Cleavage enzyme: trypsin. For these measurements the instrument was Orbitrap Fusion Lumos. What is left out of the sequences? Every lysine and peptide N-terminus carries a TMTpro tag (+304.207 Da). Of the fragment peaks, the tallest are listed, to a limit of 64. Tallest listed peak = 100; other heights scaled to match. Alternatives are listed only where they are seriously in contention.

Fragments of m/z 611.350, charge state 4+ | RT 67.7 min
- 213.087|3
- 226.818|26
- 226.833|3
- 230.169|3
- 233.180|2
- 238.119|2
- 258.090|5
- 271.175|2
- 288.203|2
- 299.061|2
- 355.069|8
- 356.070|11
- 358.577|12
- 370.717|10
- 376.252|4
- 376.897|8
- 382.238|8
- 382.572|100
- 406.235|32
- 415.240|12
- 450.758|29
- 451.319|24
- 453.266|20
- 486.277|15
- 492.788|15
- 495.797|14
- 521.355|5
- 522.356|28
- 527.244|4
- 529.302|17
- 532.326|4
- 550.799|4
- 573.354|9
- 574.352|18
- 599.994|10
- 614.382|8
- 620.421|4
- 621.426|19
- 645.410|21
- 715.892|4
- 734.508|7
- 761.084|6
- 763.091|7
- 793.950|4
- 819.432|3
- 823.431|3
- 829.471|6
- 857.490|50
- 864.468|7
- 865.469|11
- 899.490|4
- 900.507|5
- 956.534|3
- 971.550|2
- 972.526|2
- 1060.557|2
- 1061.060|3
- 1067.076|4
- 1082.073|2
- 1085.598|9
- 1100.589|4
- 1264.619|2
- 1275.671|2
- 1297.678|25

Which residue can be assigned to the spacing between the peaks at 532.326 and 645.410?
gap=113.084; residue=leucine or isoleucine (L/I); residue mass=113.084

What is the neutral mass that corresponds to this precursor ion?
It is 2441.371 Da, since (m/z − 1.00728) × 4 gives that value.

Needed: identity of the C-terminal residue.
Arginine (R).

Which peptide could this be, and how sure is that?
HRKDPDLDPDLLMLR [near certain, 99%]

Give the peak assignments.
y2-NH3 at 271.175, y2 at 288.203, b4 3+ at 382.572, b6 3+ at 453.266, b8 3+ at 529.302, y4 at 532.326, b4 2+ at 573.354, b10 3+ at 599.994, y5 at 645.410, y7 at 857.490, b10 2+ at 899.490, y9 at 1085.598, y11 at 1297.678
Likely also present: APTPSAAAELVAK, 3+, precursor 612.04. Ions: y1 at 451.319, y2 at 522.356, b3 at 574.352, y3 at 621.426, y4 at 734.508, b6 at 829.471, b7 at 900.507, b8 at 971.550, b9 at 1100.589